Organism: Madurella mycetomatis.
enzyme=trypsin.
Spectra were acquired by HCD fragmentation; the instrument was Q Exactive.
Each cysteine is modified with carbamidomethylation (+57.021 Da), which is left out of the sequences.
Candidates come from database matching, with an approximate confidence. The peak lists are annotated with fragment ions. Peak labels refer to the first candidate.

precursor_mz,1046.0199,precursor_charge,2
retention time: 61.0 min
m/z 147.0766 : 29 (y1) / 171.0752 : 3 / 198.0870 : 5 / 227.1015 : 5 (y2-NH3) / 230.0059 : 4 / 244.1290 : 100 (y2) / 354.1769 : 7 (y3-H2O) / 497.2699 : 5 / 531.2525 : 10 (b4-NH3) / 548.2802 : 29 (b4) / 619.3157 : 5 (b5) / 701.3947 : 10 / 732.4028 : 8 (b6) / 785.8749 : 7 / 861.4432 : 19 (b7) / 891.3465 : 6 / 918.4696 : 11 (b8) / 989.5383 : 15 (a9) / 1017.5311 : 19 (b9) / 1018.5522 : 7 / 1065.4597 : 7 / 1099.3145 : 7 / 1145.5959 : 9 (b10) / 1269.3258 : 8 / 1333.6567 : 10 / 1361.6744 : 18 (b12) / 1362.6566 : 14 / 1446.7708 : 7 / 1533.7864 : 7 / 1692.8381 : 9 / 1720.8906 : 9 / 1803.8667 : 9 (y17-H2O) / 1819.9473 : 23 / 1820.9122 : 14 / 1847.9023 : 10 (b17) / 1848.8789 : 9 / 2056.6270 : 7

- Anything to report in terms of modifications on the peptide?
  None.

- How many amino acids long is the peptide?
  The peptide has 19 residues.

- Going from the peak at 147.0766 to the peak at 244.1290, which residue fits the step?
  The spacing of 97.0524 matches proline (P), whose residue mass is 97.0528.

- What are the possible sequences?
  RLYDALEGVQSELGTSQPQ
Match confidence: near certain, 99%

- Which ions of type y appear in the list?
  y1 and y2.

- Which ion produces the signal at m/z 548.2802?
  The signal at m/z 548.2802 is annotated b4: the first 4 residues (RLYD), charge 1+.